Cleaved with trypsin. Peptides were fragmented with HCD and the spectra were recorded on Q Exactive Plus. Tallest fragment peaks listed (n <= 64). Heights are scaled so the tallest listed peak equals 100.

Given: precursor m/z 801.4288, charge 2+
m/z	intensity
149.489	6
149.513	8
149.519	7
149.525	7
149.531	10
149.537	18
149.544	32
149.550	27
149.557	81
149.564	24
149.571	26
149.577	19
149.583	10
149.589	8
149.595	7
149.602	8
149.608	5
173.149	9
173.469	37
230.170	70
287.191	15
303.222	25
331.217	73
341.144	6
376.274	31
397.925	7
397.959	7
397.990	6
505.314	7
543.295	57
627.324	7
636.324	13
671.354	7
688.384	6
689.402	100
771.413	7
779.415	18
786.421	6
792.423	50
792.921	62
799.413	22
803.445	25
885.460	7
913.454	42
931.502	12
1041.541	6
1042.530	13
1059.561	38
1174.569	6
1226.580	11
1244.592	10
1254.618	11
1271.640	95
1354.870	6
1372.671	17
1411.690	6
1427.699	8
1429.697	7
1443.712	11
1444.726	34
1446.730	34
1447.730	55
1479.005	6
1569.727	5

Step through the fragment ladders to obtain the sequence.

From precursor m/z 801.4288 and charge 2+, the neutral mass comes to 1600.843 Da.

The y series is read from the C-terminus and starts from water plus a proton (19.018):
y1 376.274: +357.256 = K(+229.16)
y2 505.314: +129.040 = E
y4 689.402: +184.088 = tentatively P + S, order unknown
y5 803.445: +114.043 = N
y6 931.502: +128.057 = Q
y7 1059.561: +128.059 = Q
y9 1271.640: +212.079 = tentatively D + P, order unknown
MH+ exceeds the last y ion by 330.21, corresponding to T with the terminal +229.16

Starting from a proton (1.007), the b series reads from the N-terminus:
b1 331.217: +330.210 = T with the terminal +229.16
b3 543.295: +212.078 = tentatively D + P, order unknown
b4 671.354: +128.059 = Q
b5 799.413: +128.059 = Q
b6 913.454: +114.041 = N
b? 1226.580: +313.126 = a gap of unknown composition
Last b ion to MH+ minus water: 357.26 = K(+229.16)

That gives (tmt)-T[gap 212.078]QQN[gap 184.088]EK(tmt); these steps do not settle the rest.

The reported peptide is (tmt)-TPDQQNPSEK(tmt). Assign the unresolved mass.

PD accounts for the 212.078 gap (calc. 212.080).
PS accounts for the 184.088 gap (calc. 184.085).
Its calculated mass is 1600.846 Da, and the precursor gives 1600.843.

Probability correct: 99%
Assigned peaks: 376.274 -> y1; 505.314 -> y2; 689.402 -> y4; 803.445 -> y5; 931.502 -> y6; 1059.561 -> y7; 1271.640 -> y9; 636.324 -> y9++; 331.217 -> b1; 543.295 -> b3; 671.354 -> b4; 799.413 -> b5; 913.454 -> b6; 1226.580 -> b9; 786.421 -> y5-NH3; 1041.541 -> y7-H2O; 1042.530 -> y7-NH3; 1254.618 -> y9-NH3; 627.324 -> y9-H2O++; 303.222 -> a1; 771.413 -> a5; 885.460 -> a6; 792.423 -> p-H2O++; 792.921 -> p-NH3++; 341.144 -> internal-PDQ; 230.170 -> tag ion